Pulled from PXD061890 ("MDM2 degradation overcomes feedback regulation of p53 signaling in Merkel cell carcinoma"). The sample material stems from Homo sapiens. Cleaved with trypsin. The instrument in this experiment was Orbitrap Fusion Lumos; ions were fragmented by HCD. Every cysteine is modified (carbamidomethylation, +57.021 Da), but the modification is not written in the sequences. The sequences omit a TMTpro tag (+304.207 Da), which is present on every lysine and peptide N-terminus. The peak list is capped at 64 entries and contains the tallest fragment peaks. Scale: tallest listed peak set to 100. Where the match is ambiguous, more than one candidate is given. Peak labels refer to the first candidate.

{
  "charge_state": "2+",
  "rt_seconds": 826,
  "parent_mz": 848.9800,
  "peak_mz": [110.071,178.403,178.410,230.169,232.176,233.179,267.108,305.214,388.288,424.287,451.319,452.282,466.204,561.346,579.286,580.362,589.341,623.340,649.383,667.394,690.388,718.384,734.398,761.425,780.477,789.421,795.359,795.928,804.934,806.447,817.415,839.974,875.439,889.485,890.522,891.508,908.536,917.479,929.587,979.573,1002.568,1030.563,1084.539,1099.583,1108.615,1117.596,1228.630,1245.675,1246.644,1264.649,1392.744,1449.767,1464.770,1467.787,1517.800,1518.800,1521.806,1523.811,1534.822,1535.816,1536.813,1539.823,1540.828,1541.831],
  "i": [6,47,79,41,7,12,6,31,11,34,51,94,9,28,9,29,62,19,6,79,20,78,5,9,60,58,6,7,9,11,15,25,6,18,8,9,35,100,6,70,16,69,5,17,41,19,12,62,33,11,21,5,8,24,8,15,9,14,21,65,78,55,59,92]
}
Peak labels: 451.319 y1 +K; 580.362 y2 +E; 667.394 y3 +S; 780.477 y4 +L; 908.536 y5 +Q; 979.573 y6 +A; 1108.615 y7 +E; 1245.675 y8 +H; 623.340 y8²⁺; 452.282 b1 +F; 589.341 b2 +H; 718.384 b3 +E; 789.421 b4 +A; 917.479 b5 +Q; 1030.563 b6 +L; 1117.596 b7 +S; 1246.644 b8 +E; 649.383 y3-H2O; 890.522 y5-H2O; 891.508 y5-NH3; 1099.583 b7-H2O; 1228.630 b8-H2O; 424.287 a1; 561.346 a2; 690.388 a3; 761.425 a4; 889.485 a5; 1002.568 a6; 839.974 p-H2O²⁺; 267.108 internal-HE; 466.204 internal-HEAQ; 110.071 imm(H); 305.214 whole tag
Matches:
  FHEAQLSEK, 99%
Modifications: only the fixed ones
Bond coverage: 8 of 8
Protein: Nuclear pore complex protein Nup155 (NUP155, O75694)
Taxon: Homo sapiens
Neutral mass: 1695.945 Da
Residues the ladder does not order: none